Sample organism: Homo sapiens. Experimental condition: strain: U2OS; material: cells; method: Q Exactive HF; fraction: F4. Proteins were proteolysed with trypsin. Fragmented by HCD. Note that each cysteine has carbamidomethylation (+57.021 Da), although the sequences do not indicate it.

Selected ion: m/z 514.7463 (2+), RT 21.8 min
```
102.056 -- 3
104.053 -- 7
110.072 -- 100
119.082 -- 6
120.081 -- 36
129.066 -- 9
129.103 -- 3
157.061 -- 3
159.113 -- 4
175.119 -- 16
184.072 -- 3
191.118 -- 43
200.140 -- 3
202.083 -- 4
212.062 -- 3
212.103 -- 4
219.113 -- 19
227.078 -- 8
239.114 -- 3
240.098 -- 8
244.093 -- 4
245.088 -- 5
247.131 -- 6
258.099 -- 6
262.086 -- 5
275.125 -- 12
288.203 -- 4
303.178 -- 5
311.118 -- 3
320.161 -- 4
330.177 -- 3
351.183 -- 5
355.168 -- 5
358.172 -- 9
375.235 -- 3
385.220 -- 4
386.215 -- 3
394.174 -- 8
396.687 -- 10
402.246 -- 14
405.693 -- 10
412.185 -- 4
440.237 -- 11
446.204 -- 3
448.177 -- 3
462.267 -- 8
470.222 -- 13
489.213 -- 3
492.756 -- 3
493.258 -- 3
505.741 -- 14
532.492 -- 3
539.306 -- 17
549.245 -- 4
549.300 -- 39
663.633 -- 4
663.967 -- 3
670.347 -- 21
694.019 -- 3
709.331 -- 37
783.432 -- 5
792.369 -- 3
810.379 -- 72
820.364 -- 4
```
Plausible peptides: {"AFTCSSSIR": 0.99}
Intensity explained: 49%
Cleavages seen: 7 of 8
From protein: Zinc finger protein 20 (ZNF20, P17024)
Protein positions: 459-467
Order not fixed by the main ion series: A1-F2
Fragment annotation: {"175.119": "y1", "288.203": "y2", "375.235": "y3", "462.267": "y4", "549.300": "y5", "709.331": "y6", "355.168": "y6++", "810.379": "y7", "405.693": "y7++", "219.113": "b2", "320.161": "b3", "792.369": "y7-H2O", "396.687": "y7-H2O++", "470.222": "y8-H2O++", "191.118": "a2", "505.741": "precursor-H2O++", "262.086": "int. TC", "120.081": "imm(F)"}